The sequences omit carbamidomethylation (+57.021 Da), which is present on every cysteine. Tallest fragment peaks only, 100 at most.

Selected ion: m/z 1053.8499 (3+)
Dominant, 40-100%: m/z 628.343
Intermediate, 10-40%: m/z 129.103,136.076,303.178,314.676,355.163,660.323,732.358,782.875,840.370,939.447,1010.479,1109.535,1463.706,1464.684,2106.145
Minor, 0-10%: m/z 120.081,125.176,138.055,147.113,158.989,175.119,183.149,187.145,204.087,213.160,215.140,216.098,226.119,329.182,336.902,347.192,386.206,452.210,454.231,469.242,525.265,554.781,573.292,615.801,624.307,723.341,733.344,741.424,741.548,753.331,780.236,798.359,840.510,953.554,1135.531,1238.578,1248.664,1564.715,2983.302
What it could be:
1. LSNATTSSASQSLAYLTPGAEVAVSENYAEK	90%
PTMs: none
Monoisotopic mass: 3158.5255 Da
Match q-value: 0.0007
From protein: Sec16 Sec23-binding domain-containing protein (Tb03.28C22.610, Q57WC1)
Location: 406-436
Species: Trypanosoma brucei
Order not shown by the fragments: L1-A4, T5-S12, L13-L16, P18-A20, N27-Y28, A29-E30
Assigned peaks: 129.103 (y1-H2O+), 136.076 (Imm-Y), 147.113 (y1+), 187.145 (LT-CO internal), 215.140 (LT internal), 216.098 (SQ internal), 226.119 (PGA internal), 329.182 (y3-H2O+), 347.192 (y3+), 355.163 (PGAE internal), 386.206 (b4+), 454.231 (PGAEV internal), 469.242 (b5-H2O+), 525.265 (PGAEVA internal), 624.307 (y5+), 723.341 (y14-H2O++), 732.358 (y14++), 753.331 (y6+), 782.875 (y15++), 840.370 (y7+), 939.447 (y8+), 1010.479 (y9+), 1109.535 (y10+), 1135.531 (b12+), 1238.578 (y11+), 1463.706 (y14+), 1464.684 (b15-H2O+)

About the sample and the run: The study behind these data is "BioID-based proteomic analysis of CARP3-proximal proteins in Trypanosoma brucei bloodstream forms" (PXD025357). Source species: Trypanosoma brucei. Experimental condition: material: cells; time: bloodstream form. Proteins were digested with trypsin. The instrument used was Q Exactive. These are deconvoluted peaks, so an ion of higher charge, the precursor included, can appear at its 1+ m/z.